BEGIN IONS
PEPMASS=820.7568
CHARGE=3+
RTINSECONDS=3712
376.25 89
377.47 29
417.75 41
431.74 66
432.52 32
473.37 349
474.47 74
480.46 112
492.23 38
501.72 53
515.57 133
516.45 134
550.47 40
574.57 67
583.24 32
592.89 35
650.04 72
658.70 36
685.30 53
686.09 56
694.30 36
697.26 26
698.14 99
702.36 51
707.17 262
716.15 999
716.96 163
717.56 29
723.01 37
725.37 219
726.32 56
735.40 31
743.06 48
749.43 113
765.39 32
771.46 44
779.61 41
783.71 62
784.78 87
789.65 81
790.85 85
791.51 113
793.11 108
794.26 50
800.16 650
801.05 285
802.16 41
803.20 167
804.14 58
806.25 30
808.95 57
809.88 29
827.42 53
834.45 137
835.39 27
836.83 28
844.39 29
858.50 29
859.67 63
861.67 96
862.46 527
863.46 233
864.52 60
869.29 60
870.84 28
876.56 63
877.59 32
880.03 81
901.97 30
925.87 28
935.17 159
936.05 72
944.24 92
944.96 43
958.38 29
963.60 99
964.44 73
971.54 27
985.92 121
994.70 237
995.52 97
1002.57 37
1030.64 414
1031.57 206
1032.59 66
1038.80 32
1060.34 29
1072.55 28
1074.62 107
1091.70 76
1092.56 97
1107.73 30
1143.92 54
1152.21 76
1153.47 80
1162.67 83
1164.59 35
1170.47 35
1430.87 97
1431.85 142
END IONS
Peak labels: y2 +PK(tmt) at 473.37 | y6 at 876.56 | y7 +S at 963.60 | y8 +Q at 1091.70 | y9 +A at 1162.67 | y12 +PGN at 1430.87 | y12++ at 716.15 | y14++ +PA at 800.16 | y19++ at 1072.55 | b5 at 725.37 | b6 +H at 862.46 | b7++ +P at 480.46 | b8 +A at 1030.64 | b10++ +PG at 592.89 | b11++ +N at 650.04 | b13++ +AQ at 749.43 | b14++ +S at 793.11 | b16++ +SS at 880.03 | b17++ +Q at 944.24 | b18++ +T at 994.70 | y5-H2O at 771.46 | y6-H2O at 858.50 | y8-NH3 at 1074.62 | b17-H2O++ at 935.17 | a6 at 834.45 | y1 or a2 at 376.25 | y2 isotope at 474.47 | b5 isotope at 726.32 | b6 isotope at 863.46 | y6 isotope at 877.59 | y7 isotope at 964.44 | b8 isotope at 1031.57
Sequence: (tmt)-SSSSFHPAPGNAQSSSQTPK(tmt) (prob. 99%)
Formula: C99[13C]8H168N28[15N]2O36
Calculated monoisotopic mass: 2459.2447 Da
Mass error: +1.6 ppm
Share of listed intensity explained: 56%
Bond coverage: 13 of 19
Organism: Homo sapiens
Observed mass: 2459.249 Da
Order taken from the database: S2-F5, P9-G10, P19-K20

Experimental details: Source species: Homo sapiens. For digestion, trypsin was used. Spectra were acquired by CID fragmentation; the instrument was Orbitrap Fusion. Fragment masses are of low resolution, good to about 0.5 m/z.